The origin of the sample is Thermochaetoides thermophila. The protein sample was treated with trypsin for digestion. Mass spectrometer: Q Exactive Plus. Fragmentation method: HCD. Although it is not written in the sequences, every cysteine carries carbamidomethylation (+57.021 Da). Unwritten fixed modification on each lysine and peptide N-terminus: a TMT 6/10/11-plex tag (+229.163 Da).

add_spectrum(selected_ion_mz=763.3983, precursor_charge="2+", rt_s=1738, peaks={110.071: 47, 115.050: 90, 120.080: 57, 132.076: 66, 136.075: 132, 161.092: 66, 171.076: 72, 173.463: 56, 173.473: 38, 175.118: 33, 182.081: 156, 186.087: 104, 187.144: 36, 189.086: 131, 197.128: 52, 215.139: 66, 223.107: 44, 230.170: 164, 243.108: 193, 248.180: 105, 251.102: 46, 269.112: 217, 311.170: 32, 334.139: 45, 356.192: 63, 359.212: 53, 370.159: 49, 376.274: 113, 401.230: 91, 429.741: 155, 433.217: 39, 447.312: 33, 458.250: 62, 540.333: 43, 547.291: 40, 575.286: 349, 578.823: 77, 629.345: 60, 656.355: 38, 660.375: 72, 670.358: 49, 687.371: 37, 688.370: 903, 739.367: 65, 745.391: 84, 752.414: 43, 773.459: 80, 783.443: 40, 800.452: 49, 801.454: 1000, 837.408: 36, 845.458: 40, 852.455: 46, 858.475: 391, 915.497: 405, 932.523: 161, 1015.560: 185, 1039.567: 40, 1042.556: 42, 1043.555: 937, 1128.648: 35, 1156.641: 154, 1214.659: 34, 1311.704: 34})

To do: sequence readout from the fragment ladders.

The 2+ precursor ion, m/z 763.3983, has neutral mass 1524.782 Da.

The y ladder begins at 19.018 (water plus a proton) and is read from the C-terminus:
y1 182.081: +163.063 = Y
y2 269.112: +87.031 = S
y3 370.159: +101.047 = T
Remaining mass between the last y ion and MH+: 1155.63 = a gap of unknown composition

From a start of one proton (1.007), the b ions read from the N-terminal end:
b1 359.212: +358.205 = E with the terminal +229.16
b3 575.286: +216.074 = tentatively D + T, or E + S, order unknown
b4 688.370: +113.084 = L/I
b5 801.454: +113.084 = L/I
b6 858.475: +57.021 = G
b7 915.497: +57.022 = G
b8 1043.555: +128.058 = Q
b9 1156.641: +113.086 = L/I
From the last b ion to the whole peptide (MH+ - H2O): 351.14 = a gap of unknown composition

So far the sequence reads E[216.074]LLGGQLTSY, with masses in place of the unread parts. L stands for leucine or isoleucine, which have the same mass.

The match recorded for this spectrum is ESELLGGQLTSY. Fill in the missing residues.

Gap 216.074 -> SE (216.075)
The peptide's calculated mass is 1524.787 Da.

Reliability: 0.99
Explained peaks:
115.050	internal-GG
136.075	imm Y
161.092	internal-TS-CO
171.076	internal-TS-H2O
182.081	y1
186.087	internal-GQ
187.144	internal-LT-CO
189.086	internal-TS
197.128	internal-LT-H2O
215.139	internal-LT
230.170	tag ion
243.108	internal-GGQ
251.102	y2-H2O
269.112	y2
356.192	internal-LGGQ
359.212	b1
370.159	y3
547.291	a3
575.286	b3
660.375	a4
670.358	b4-H2O
688.370	b4
773.459	a5
783.443	b5-H2O
801.454	b5
858.475	b6
915.497	b7
1015.560	a8
1043.555	b8
1128.648	a9
1156.641	b9